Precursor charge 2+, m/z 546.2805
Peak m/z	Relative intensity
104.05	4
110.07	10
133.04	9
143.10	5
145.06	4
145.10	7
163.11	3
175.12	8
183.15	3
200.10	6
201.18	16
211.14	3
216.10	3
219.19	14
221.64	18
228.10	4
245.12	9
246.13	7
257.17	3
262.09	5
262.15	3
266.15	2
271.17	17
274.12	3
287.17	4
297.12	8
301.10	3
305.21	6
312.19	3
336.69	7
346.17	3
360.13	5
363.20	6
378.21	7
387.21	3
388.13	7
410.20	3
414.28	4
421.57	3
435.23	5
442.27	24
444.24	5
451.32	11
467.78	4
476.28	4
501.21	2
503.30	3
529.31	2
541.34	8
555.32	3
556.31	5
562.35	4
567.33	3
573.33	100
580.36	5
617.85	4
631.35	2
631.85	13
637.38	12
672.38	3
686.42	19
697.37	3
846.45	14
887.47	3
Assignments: y5 = 573.33 | y6 = 686.42 | y7 = 846.45 | immonium C(cam) = 133.04 | y2-NH3 = 245.12 | y1 = 175.12 | b4-H2O = 388.13 | y3 = 363.20 | y5-NH3 = 556.31 | b3-H2O = 228.10 | y5++ = 287.17 | b2 = 145.06 | y4 = 476.28 | y3-NH3 = 346.17 | y2 = 262.15 | internal PIT = 312.19 | y5-H2O = 555.32 | b5-H2O = 501.21
Best hit: SGTC(cam)LPITSR, probability 99%
Formula: C44H78N14O16S; Precursor mass error: +2.2 ppm; Bond coverage: 8 of 9; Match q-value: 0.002; From protein: MAM and LDL-receptor class A domain-containing protein 1 (C7M84_003985, A0A3R7P772); Measured neutral mass: 1090.546 Da

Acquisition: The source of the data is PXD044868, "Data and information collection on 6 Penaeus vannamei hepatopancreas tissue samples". Species sampled: Penaeus vannamei. Sample conditions: material: hepatopancreas; treatment: white spot syndrome virus infection; time: 12 h post infection. Digestion was done with trypsin. For these measurements the instrument was Q Exactive HF.